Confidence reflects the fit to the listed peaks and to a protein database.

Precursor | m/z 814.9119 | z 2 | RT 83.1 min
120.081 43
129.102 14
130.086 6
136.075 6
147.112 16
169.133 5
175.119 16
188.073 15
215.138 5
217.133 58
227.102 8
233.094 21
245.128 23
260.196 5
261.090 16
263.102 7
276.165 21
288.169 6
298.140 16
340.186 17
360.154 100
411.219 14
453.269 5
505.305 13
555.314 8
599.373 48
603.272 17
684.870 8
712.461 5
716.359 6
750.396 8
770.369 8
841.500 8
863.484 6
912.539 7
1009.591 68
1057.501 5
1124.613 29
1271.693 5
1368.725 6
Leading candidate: MEPFDPAELPELLK
Certainty: 0.99
Molecular formula: C75H117N15O23S; Bond coverage: 10 of 13; Species: Mus musculus; Precursor neutral mass: 1627.809 Da
What each peak is:
- imm F, 120.08
- y1-H2O, 129.10
- y1-NH3, 130.09
- y1, 147.11
- int(PF-CO), 217.13
- int(EP), 227.10
- a2, 233.09
- int(PF), 245.13
- y2, 260.20
- b2, 261.09
- int(FD), 263.10
- int(PAE), 298.14
- int(ELP), 340.19
- int(PFD), 360.15
- int(LPEL), 453.27
- y9++, 505.31
- y5, 599.37
- y12++, 684.87
- y6, 712.46
- y7, 841.50
- y8, 912.54
- y9, 1009.59
- y10, 1124.61
- y11, 1271.69
- y12, 1368.73

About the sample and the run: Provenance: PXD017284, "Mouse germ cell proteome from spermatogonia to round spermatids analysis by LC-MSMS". Sampled organism(s): Mus musculus. Proteins were digested with trypsin. Run on Q Exactive HF, fragmented with HCD.